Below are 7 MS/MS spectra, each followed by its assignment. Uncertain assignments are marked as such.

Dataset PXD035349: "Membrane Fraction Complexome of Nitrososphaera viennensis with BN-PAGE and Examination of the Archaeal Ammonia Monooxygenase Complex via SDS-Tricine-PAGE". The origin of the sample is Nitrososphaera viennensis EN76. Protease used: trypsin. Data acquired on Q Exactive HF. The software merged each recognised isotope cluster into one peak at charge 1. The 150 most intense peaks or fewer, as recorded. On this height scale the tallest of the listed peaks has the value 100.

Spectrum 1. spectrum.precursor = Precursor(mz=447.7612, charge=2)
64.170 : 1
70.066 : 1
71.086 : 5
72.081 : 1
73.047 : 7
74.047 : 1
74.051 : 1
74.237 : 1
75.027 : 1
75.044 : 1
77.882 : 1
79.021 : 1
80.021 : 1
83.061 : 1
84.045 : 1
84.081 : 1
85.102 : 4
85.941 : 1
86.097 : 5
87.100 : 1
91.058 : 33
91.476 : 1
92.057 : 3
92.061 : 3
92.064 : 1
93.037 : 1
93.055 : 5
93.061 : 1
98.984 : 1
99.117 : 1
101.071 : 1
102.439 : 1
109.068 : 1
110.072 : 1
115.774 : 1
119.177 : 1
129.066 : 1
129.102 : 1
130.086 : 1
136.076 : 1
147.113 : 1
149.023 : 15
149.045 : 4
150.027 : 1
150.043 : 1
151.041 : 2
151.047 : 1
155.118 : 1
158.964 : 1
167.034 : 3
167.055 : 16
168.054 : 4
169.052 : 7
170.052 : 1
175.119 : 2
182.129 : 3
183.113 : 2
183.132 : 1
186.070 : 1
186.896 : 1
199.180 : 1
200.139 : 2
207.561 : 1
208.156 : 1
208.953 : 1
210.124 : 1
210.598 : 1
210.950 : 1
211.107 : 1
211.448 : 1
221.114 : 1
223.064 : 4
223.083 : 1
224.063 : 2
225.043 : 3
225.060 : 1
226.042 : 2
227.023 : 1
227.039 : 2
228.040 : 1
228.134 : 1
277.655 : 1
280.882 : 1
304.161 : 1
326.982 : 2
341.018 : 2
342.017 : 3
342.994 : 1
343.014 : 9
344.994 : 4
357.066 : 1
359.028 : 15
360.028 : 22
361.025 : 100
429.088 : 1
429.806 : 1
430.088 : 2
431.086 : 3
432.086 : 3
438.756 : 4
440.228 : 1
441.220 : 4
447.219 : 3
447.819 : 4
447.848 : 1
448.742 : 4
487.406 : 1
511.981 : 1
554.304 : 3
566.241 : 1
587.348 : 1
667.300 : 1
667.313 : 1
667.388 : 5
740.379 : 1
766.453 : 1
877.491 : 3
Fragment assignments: {"72.081": "imm(V)", "84.045": "imm(E-18)", "86.097": "imm(L/I)", "87.100": "imm(L/I) isotope", "101.071": "a1", "110.072": "imm(H)", "175.119": "y1", "200.139": "a2", "210.124": "b2-18", "211.107": "b2-17", "228.134": "b2", "277.655": "y4^2", "304.161": "y2", "438.756": "parent-18^2", "441.220": "y3", "554.304": "y4", "667.388": "y5", "766.453": "y6"}
Sequence: QVLLHER, 90%
PTMs: none; Precursor error: -0.5 ppm

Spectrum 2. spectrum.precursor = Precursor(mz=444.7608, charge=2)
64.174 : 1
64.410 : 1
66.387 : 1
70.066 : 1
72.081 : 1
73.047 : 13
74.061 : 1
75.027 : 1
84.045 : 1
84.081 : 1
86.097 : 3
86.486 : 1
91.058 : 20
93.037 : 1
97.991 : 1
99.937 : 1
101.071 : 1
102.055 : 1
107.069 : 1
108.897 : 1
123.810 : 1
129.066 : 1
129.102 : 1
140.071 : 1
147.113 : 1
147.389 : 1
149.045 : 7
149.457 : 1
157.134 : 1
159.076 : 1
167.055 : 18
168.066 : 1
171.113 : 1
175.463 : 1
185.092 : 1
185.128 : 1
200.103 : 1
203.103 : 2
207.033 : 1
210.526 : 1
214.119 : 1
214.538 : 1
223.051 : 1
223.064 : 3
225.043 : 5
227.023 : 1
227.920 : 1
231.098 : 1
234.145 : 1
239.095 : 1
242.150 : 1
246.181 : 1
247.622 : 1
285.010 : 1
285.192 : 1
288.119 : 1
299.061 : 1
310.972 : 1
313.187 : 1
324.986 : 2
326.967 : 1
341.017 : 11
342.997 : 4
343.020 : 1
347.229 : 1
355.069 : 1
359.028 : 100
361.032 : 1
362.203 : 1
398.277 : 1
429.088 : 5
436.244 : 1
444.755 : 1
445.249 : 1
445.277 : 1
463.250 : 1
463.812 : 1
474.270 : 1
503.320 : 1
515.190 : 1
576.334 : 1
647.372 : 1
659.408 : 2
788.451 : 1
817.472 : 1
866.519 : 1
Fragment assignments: {"74.061": "imm(T)", "84.081": "imm(K-17)", "86.097": "imm(L/I)", "101.071": "a2", "129.066": "b2", "129.102": "y1-18", "147.113": "y1", "242.150": "b3", "285.192": "a4", "313.187": "b4", "362.203": "y4", "436.244": "parent-17^2", "463.250": "y5", "576.334": "y6", "647.372": "y7", "817.472": "y9"}
Sequence: AGLAITTGGK, 60%

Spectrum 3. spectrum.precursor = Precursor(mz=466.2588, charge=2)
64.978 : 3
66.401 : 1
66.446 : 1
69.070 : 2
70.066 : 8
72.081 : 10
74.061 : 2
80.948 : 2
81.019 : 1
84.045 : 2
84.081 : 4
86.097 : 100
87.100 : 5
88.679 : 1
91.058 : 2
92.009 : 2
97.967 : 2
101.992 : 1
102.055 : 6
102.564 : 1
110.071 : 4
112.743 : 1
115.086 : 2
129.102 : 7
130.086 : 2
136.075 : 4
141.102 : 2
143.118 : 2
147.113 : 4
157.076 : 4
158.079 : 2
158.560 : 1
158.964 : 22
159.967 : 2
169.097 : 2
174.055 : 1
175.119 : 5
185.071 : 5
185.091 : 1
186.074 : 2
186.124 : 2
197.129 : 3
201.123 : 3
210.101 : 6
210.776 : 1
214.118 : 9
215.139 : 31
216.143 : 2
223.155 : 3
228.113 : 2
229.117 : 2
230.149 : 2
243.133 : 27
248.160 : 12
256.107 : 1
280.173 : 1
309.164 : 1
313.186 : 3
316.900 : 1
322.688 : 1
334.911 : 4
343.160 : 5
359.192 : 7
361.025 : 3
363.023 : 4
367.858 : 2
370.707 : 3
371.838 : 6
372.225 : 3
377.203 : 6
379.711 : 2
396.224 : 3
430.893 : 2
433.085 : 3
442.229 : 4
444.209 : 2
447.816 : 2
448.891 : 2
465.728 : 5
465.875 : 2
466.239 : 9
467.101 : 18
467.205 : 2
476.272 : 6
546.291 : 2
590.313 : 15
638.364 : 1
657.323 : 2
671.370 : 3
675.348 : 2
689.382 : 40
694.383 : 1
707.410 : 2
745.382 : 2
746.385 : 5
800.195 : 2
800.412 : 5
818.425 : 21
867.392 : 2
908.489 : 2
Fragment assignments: {"72.081": "imm(V)", "74.061": "imm(T)", "84.045": "imm(E-18)", "84.081": "imm(K-17)", "86.097": "imm(L/I)", "87.100": "imm(L/I) isotope", "102.055": "imm(E)", "129.102": "y1-18", "130.086": "y1-17", "147.113": "y1", "186.124": "int(VN-28)", "201.123": "int(EV-28)", "214.118": "int(VN)", "215.139": "a2", "216.143": "a2 isotope", "229.117": "int(EV)", "230.149": "y2-18", "243.133": "b2", "248.160": "y2", "313.186": "int(VNV)", "343.160": "int(EVN)", "359.192": "y3-18", "377.203": "y3", "442.229": "int(EVNV)", "444.209": "int(NVET)", "476.272": "y4", "590.313": "y5", "671.370": "y6-18", "689.382": "y6", "800.412": "y7-18", "818.425": "y7"}
Sequence: IEVNVETK, 99%
PTMs: none; Precursor error: +0.9 ppm

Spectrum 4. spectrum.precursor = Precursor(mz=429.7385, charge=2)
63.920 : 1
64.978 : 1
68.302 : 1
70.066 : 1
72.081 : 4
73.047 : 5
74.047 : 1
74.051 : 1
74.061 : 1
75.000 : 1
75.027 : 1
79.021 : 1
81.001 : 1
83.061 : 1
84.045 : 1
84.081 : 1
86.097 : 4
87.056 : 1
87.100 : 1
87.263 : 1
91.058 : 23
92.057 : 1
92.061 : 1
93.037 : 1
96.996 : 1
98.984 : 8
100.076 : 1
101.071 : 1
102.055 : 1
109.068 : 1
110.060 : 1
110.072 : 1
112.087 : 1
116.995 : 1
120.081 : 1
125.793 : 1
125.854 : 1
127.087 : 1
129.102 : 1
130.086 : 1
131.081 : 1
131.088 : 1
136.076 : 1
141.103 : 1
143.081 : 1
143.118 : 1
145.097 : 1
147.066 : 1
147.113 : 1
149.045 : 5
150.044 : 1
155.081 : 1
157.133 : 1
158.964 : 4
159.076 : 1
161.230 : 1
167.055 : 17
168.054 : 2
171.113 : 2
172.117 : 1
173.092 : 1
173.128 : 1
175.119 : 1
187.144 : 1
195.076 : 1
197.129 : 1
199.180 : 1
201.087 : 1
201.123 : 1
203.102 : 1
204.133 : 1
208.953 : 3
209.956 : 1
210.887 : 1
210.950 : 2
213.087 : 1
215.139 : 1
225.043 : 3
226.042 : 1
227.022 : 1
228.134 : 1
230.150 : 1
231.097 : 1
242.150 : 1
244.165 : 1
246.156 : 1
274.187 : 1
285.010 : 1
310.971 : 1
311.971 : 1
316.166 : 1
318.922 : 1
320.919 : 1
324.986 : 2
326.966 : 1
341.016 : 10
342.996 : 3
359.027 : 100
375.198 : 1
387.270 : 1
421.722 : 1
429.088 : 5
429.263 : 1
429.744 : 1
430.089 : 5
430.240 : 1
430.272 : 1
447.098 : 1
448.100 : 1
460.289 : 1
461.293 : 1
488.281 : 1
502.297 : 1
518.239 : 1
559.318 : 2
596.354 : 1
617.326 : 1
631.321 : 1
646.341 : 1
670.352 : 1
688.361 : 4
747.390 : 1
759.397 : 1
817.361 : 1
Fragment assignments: {"72.081": "imm(V)", "84.045": "imm(E-18)", "86.097": "imm(L/I)", "87.100": "imm(L/I) isotope", "102.055": "imm(E)", "112.087": "imm(R-17)", "143.118": "a2", "171.113": "b2", "172.117": "b2 isotope", "175.119": "y1", "242.150": "b3", "375.198": "y3", "488.281": "y4", "617.326": "y5", "670.352": "y6-18", "688.361": "y6", "759.397": "y7"}
Sequence: VAAELAER, 90%
PTMs: none; Precursor error: +2.1 ppm

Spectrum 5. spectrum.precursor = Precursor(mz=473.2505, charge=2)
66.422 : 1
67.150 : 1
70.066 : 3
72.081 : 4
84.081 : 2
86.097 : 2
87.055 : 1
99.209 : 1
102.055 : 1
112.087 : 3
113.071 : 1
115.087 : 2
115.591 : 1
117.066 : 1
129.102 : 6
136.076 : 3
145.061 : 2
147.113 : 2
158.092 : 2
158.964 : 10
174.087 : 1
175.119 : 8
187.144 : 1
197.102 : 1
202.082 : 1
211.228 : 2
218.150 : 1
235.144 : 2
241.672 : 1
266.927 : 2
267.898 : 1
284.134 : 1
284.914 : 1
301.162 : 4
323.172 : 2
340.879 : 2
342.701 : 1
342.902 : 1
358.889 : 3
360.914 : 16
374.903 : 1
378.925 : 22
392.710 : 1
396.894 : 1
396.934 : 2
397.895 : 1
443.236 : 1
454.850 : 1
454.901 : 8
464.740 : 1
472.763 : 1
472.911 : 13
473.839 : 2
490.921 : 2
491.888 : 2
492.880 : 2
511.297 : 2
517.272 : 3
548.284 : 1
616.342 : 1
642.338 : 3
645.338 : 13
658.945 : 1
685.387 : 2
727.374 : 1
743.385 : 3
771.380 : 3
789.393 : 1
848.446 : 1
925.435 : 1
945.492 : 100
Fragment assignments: {"70.066": "imm(P)", "86.097": "imm(L/I)", "102.055": "imm(E)", "112.087": "imm(R-17)", "117.066": "a2", "145.061": "b2", "158.092": "y1-17", "175.119": "y1", "284.134": "b3-17", "301.162": "b3", "323.172": "y5^2", "392.710": "y6-17^2", "464.740": "parent-17^2", "511.297": "b5", "548.284": "y4", "642.338": "b6", "645.338": "y5", "743.385": "a7", "771.380": "b7", "945.492": "parent"}
Sequence: SGRPLMER, 99%
PTMs: none; Precursor error: +0.3 ppm

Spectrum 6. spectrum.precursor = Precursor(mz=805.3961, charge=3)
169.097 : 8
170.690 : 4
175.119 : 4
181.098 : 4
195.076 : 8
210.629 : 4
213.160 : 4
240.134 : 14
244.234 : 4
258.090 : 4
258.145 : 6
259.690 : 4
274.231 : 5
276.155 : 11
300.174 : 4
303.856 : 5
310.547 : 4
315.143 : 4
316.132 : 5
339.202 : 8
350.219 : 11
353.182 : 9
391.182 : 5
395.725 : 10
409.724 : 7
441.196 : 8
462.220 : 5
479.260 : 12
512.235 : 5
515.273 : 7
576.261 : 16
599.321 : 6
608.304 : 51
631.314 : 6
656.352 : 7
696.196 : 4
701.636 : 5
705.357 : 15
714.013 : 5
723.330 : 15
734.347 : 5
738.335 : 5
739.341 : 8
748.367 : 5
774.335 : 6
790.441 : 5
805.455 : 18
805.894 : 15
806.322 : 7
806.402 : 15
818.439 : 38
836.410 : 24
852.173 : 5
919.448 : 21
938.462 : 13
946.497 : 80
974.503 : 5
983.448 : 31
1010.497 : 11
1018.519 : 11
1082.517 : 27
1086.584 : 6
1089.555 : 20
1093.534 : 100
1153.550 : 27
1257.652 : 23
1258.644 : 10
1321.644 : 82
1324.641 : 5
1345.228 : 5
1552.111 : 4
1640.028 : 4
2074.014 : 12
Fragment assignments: {"169.097": "int(PA)", "213.160": "b2", "240.134": "b4^2", "258.145": "y2-18", "276.155": "y2", "316.132": "int(M[+15.9949]PA)", "339.202": "int(PIQ)", "350.219": "b3", "353.182": "b6^2", "391.182": "y3", "409.724": "b7^2", "462.220": "y4", "479.260": "b4", "576.261": "y5", "599.321": "int(PAAVM[+15.9949]L)", "608.304": "b5", "631.314": "b11^2", "705.357": "b6", "723.330": "y6", "790.441": "a7", "818.439": "b7", "836.410": "y7", "919.448": "y8-64", "946.497": "b8", "983.448": "y8", "1018.519": "y9-64", "1082.517": "y9", "1089.555": "y10-64", "1093.534": "b9", "1153.550": "y10", "1257.652": "y12-64", "1321.644": "y12"}
Sequence: VIHEEPIQM[+15.9949]PAAVM[+15.9949]LFNADEK, 99%
PTMs: oxidation on M9 and oxidation on M14; Precursor error: +0.3 ppm

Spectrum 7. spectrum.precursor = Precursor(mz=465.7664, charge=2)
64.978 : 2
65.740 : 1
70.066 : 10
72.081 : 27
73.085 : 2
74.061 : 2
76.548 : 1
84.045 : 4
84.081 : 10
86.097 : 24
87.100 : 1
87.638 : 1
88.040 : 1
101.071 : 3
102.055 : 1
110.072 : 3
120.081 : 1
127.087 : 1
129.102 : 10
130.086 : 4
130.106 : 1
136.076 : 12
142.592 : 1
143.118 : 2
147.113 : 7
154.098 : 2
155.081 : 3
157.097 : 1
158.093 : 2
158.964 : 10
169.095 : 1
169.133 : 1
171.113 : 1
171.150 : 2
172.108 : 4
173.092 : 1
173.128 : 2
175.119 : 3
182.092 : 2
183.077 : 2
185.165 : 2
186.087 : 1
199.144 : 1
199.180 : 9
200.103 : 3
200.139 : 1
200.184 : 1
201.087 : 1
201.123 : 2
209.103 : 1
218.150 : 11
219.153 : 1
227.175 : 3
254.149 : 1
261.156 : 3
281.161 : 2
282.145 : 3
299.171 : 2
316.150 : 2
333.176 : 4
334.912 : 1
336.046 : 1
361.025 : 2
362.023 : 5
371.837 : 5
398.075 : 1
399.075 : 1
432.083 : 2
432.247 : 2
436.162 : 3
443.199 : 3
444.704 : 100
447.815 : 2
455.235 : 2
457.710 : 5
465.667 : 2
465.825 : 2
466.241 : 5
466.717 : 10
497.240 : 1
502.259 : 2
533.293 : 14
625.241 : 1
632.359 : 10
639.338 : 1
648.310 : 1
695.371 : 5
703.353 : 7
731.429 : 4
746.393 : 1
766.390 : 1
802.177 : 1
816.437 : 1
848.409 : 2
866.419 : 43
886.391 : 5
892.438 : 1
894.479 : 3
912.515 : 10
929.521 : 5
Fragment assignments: {"72.081": "imm(V)", "73.085": "imm(V) isotope", "74.061": "imm(T)", "84.045": "imm(Q-17)", "84.081": "imm(K-17)", "88.040": "imm(D)", "101.071": "a1", "129.102": "y1-18", "130.086": "y1-17", "130.106": "y1-18 isotope", "147.113": "y1", "172.108": "a2", "182.092": "b2-18", "183.077": "b2-17", "200.103": "b2", "200.139": "y2-18", "201.123": "y2-17", "218.150": "y2", "219.153": "y2 isotope", "281.161": "b3-18", "282.145": "b3-17", "299.171": "b3", "316.150": "y3-17", "333.176": "y3", "432.247": "y4", "533.293": "y5", "632.359": "y6", "695.371": "b7-18", "731.429": "y7"}
Sequence: QAVVTVDAK, 99%
PTMs: none; Precursor error: +0.1 ppm